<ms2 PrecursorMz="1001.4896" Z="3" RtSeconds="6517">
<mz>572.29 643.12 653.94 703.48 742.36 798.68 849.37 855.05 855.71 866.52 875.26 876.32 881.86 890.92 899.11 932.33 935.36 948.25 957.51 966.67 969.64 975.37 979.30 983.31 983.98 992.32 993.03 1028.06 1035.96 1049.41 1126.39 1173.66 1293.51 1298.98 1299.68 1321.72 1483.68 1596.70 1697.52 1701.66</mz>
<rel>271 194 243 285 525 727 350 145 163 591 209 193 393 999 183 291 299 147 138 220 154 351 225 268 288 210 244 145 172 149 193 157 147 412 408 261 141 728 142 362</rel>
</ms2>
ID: [TMT6plex]-LNDSLYNEDC[Carbamidomethyl]TFQQLGTYIHSVR
Chance of being right: 0.90
Elemental formula: C128[13C]4H201N34[15N]O43S; Theoretical neutral mass: 3001.4443 Da; Precursor error: +0.9 ppm; Explained intensity: 26%; Protein match: Anaphase-promoting complex subunit 1 (Anapc1, P53995); Protein positions: 566-588; Observed mass: 3001.447 Da; Order not fixed by the main ion series: L1-N2, S4-Y6, E8-D9, C10-F12, T17-R23
Ions assigned: 572.29: b3; 849.37: y21 3+; 855.71: y14 2+; 875.26: y7; 932.33: y8; 935.36: b6; 979.30: b14 2+; 1035.96: b15 2+; 1049.41: b7; 1173.66: y10; 1293.51: b9; 1321.72: b20 2+ or y22-H2O 2+; 1701.66: b12

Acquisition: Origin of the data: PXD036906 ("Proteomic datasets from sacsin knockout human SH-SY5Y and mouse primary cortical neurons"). The sample analysed here came from Mus musculus. The enzyme used for digestion was trypsin. Fragmentation: CID. Fragments were measured at unit resolution, so match them within 0.5 m/z.